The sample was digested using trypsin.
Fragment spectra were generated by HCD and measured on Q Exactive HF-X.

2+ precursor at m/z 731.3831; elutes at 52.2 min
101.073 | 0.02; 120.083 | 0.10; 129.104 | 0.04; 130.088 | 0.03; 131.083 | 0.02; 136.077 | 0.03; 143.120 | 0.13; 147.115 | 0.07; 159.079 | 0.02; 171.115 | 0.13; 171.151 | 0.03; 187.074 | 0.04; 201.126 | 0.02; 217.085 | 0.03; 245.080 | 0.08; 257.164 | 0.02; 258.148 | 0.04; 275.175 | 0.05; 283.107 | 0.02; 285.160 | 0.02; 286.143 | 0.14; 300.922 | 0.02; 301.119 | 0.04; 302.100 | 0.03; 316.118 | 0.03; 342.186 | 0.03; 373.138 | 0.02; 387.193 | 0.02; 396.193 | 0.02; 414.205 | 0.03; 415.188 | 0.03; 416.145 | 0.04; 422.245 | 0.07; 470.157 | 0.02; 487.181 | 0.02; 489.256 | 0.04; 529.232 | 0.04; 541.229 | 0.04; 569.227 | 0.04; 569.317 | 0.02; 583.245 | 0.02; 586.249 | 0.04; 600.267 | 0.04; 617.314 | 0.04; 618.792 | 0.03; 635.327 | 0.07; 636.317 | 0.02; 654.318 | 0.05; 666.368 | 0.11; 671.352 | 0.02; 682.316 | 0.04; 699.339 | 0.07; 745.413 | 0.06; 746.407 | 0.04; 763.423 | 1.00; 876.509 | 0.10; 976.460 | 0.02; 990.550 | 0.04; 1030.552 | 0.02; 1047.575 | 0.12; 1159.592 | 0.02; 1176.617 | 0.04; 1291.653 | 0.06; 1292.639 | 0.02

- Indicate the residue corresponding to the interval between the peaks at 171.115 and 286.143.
  That is a gap of 115.028, so it matches aspartate (D) (residue mass 115.027).

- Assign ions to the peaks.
  147.12  y1 +K
275.18  y2 +Q
422.25  y3 +F
569.32  y4 +F
666.37  y5 +P
763.42  y6 +P
876.51  y7 +L
990.55  y8 +N
1047.58  y9 +G
1176.62  y10 +E
1291.65  y11 +D
171.12  b2 +VA
286.14  b3 +D
415.19  b4 +E
586.25  b6 +GN
699.34  b7 +L
129.10  y1-H2O
130.09  y1-NH3
257.16  y2-H2O
1030.55  y9-NH3
1159.59  y10-NH3
569.23  b6-NH3
682.32  b7-NH3
143.12  a2
258.15  a3
387.19  a4
159.08  AD-CO internal
187.07  AD internal
217.09  DE-CO internal
245.08  DE internal
283.11  EGN-H2O internal
285.16  GNL internal
301.12  EGN internal
302.10  DEG internal
316.12  ADE internal
342.19  PPF internal
373.14  ADEG internal
414.21  EGNL internal
416.15  DEGN internal
489.26  PPFF internal
617.31  PPFFQ internal
101.07  Imm-Q
120.08  Imm-F

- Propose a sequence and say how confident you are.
    VADEGNLPPFFQK - high, 99%

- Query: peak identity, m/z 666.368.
  The identity of the m/z 666.368 peak is y5: the last 5 residues (PFFQK), charge 1+.

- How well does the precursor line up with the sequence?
  Taking 731.3723 as the calculated m/z, the error equals +14.8 ppm.

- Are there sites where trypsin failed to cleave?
  None were missed.